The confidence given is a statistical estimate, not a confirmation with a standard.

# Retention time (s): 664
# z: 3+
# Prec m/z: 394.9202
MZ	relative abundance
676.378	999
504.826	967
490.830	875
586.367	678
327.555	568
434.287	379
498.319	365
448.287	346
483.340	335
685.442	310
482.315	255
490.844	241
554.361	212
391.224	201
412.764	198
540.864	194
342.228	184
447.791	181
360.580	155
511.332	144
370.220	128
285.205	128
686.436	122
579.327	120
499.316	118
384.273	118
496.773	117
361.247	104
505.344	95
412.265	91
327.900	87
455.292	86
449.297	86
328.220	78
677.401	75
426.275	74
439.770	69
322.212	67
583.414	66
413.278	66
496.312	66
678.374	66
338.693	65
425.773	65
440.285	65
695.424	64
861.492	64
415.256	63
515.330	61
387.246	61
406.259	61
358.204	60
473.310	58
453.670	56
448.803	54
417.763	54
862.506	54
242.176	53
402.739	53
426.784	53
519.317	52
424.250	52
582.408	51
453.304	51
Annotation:
- 515.330: y5
- 586.367: y6 +A
- 685.442: y7 +V
- 370.220: b4
- 498.319: b5 +K
- 412.764: b8^2 +VAR
- 448.287: b9^2 +A
- 504.826: b10^2 +L
- 554.361: b11^2 +V
- 439.770: b9-17^2
- 496.312: b10-17^2
- 342.228: a4
- 412.265: int(ARAL)
Potential peptides:
* GRGVKVARALVG, probability 99%
PTMs: none | Theoretical neutral mass: 1181.7357 Da | Precursor error: +2.6 ppm | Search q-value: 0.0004 | Order not shown by the fragments: G1-V4

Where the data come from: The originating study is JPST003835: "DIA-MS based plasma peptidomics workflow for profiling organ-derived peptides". The sample was obtained from Mus musculus. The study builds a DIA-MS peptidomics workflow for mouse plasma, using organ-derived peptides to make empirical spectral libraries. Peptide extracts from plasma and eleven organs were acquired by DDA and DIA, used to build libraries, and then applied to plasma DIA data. Experimental condition: material: liver; extract: endogenous peptide extract. The peptides were analyzed without enzymatic digestion. MS instrument: timsTOF HT.